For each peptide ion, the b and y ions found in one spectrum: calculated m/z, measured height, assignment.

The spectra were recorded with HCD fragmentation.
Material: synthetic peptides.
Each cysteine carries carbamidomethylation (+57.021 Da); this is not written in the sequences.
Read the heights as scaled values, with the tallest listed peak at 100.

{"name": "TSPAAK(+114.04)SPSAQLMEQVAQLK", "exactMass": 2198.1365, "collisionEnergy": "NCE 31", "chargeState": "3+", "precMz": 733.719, "mz_values": [946.503,815.462,1059.587,459.293,686.420,558.361,189.087,1006.036,1442.767,260.197,388.255,147.113,357.177,1187.645,721.887,1529.799,921.991,670.352,886.472,473.755,765.403,757.384,1012.506,1140.564,428.214,627.328], "intensity_values": [100,75,47,41,34,29,26,26,20,18,18,14,12,12,11,10,8,7,7,6,6,5,5,5,4,4], "ion": ["y(8)","y(7)","y(9)","y(4)","y(6)","y(5)","b(2)","y(18)++","y(13)","y(2)","y(3)","y(1)","b(4)","y(10)","y(13)++","y(14)","y(16)++","b(6)","y(15)++","y(8)++","y(14)++","b(7)","b(10)","b(11)","b(5)","b(12)++"]}

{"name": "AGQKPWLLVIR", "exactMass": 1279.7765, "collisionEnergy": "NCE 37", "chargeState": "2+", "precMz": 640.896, "mz_values": [896.572,175.119,799.519,129.066,257.124,613.440,1024.667,500.355,387.271,448.789,512.837,288.203], "intensity_values": [100,10,9,8,8,7,7,6,3,3,3,2], "ion": ["y(7)","y(1)","y(6)","b(2)","b(3)","y(5)","y(8)","y(4)","y(3)","y(7)++","y(8)++","y(2)"]}

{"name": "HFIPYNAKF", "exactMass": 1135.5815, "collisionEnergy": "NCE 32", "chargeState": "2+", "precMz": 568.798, "mz_values": [285.135,398.219,739.377,166.086,852.461,843.415,294.181,658.335,772.378,495.271,999.530,365.218,479.261], "intensity_values": [100,79,48,33,32,29,28,24,20,18,11,8,5], "ion": ["b(2)","b(3)","y(6)","y(1)","y(7)","b(7)","y(2)","b(5)","b(6)","b(4)","y(8)","y(3)","y(4)"]}

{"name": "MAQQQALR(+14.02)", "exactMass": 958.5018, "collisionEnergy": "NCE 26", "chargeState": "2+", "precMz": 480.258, "mz_values": [629.373,757.432,501.314,379.219,828.469,373.256,203.085,189.135,331.143,302.219,414.738,459.202,315.190,587.261,658.298,251.161], "intensity_values": [100,67,52,41,41,34,32,23,22,20,20,6,5,4,2,1], "ion": ["y(5)","y(6)","y(4)","y(6)++","y(7)","y(3)","b(2)","y(1)","b(3)","y(2)","y(7)++","b(4)","y(5)++","b(5)","b(6)","y(4)++"]}

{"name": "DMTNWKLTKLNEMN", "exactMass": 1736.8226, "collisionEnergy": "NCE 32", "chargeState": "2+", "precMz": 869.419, "mz_values": [247.075,133.061,648.245,264.101,348.122,962.498,462.165,1090.593,849.413,889.424,737.872,748.366,990.471,616.329,746.385,803.392,1231.650,1276.672,673.350,811.905,1118.566,507.187,393.144,638.840], "intensity_values": [100,67,57,52,52,52,43,42,40,39,36,34,33,18,16,16,13,13,12,12,9,7,6,6], "ion": ["b(2)","y(1)","b(5)","y(2)","b(3)","y(8)","b(4)","y(9)","y(7)","b(7)","b(12)++","y(6)","b(8)","b(10)++","y(12)++","b(13)++","b(10)","y(10)","b(11)++","y(13)++","b(9)","y(4)","y(3)","y(10)++"]}

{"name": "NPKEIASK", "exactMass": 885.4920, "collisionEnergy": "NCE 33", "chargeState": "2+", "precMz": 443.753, "mz_values": [386.732,147.113,772.456,547.309,234.145,675.404,305.182,418.266,338.205,582.325,469.241,212.103,340.198,653.362], "intensity_values": [100,54,44,42,29,29,18,13,8,8,6,4,4,4], "ion": ["y(7)++","y(1)","y(7)","y(5)","y(2)","y(6)","y(3)","y(4)","y(6)++","b(5)","b(4)","b(2)","b(3)","b(6)"]}

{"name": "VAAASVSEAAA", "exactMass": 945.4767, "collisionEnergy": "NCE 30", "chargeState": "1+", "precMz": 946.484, "mz_values": [242.150,400.219,313.187,499.287,786.399,715.362,171.113], "intensity_values": [100,94,64,53,53,34,30], "ion": ["b(3)","b(5)","b(4)","b(6)","b(9)","b(8)","b(2)"]}

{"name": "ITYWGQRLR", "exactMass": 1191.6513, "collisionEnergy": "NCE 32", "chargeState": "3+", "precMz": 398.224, "mz_values": [540.291,489.767,408.235,175.119,629.384,315.196,215.139,815.464,288.203,905.463], "intensity_values": [100,70,37,28,11,9,7,7,5,1], "ion": ["y(8)++","y(7)++","y(6)++","y(1)","y(5)","y(5)++","b(2)","y(6)","y(2)","b(7)"]}

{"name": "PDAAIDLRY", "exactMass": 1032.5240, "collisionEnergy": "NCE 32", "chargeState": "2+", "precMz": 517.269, "mz_values": [451.266,182.081,213.087,936.479,821.452,284.124,679.377,566.293,750.414,355.161,583.272,426.732,338.182,468.245,340.192], "intensity_values": [100,91,78,66,65,60,36,34,34,33,11,7,4,4,1], "ion": ["y(3)","y(1)","b(2)","y(8)","y(7)","b(3)","y(5)","y(4)","y(6)","b(4)","b(6)","b(8)++","y(2)","b(5)","y(5)++"]}

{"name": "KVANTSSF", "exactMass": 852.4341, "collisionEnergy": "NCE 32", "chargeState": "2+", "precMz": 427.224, "mz_values": [166.086,253.118,514.298,601.330,688.362,299.208,413.251,228.171,340.150], "intensity_values": [100,44,8,7,7,6,5,3,1], "ion": ["y(1)","y(2)","b(5)","b(6)","b(7)","b(3)","b(4)","b(2)","y(3)"]}

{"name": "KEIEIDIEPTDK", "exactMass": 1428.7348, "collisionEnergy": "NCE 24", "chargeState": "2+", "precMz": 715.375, "mz_values": [1172.604,460.240,970.509,1301.647,817.394,1059.520,930.478,728.383,702.367,613.356,1283.637,371.229,589.283,500.271,841.467,147.113,258.145,262.140,1168.610,1067.562], "intensity_values": [100,96,77,77,68,60,52,44,41,35,33,28,27,21,20,18,15,11,6,4], "ion": ["y(10)","y(4)","b(8)","y(11)","y(7)","y(9)","y(8)","b(6)","y(6)","b(5)","b(11)","b(3)","y(5)","b(4)","b(7)","y(1)","b(2)","y(2)","b(10)","b(9)"]}

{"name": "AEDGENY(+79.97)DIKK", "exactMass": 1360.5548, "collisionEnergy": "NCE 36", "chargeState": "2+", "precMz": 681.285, "mz_values": [147.113,1161.482,860.391,201.087,523.731,1046.455,581.245,275.208,746.348], "intensity_values": [100,55,49,44,35,33,32,17,15], "ion": ["y(1)","y(9)","y(6)","b(2)","y(8)++","y(8)","y(9)++","y(2)","y(5)"]}

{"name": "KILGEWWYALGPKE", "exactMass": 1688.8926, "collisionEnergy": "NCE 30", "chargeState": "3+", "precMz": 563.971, "mz_values": [430.230,614.351,777.414,543.314,913.493,727.414,373.208,541.334,1147.594,963.493,1076.556,148.060,389.211,355.270,457.250,272.160,276.155,538.782,574.300,242.186,482.250,307.679,575.290,1149.573,364.211,412.292], "intensity_values": [100,91,75,71,48,45,27,21,14,13,11,10,10,8,8,7,7,6,5,4,4,3,3,3,2,2], "ion": ["y(4)","y(6)","y(7)","y(5)","b(7)","b(6)","y(3)","b(5)","b(9)","y(8)","b(8)","y(1)","y(7)++","b(3)","b(7)++","y(5)++","y(2)","b(8)++","b(9)++","b(2)","y(8)++","y(6)++","y(9)++","y(9)","b(6)++","b(4)"]}

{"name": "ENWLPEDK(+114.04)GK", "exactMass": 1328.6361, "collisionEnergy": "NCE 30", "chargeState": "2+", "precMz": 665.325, "mz_values": [787.394,430.172,244.093,900.479,446.272,1086.558,394.201,561.299,690.342,147.113,543.256,204.134], "intensity_values": [100,22,21,15,6,6,4,4,3,2,2,1], "ion": ["y(6)","b(3)","b(2)","y(7)","y(3)","y(8)","y(6)++","y(4)","y(5)","y(1)","b(4)","y(2)"]}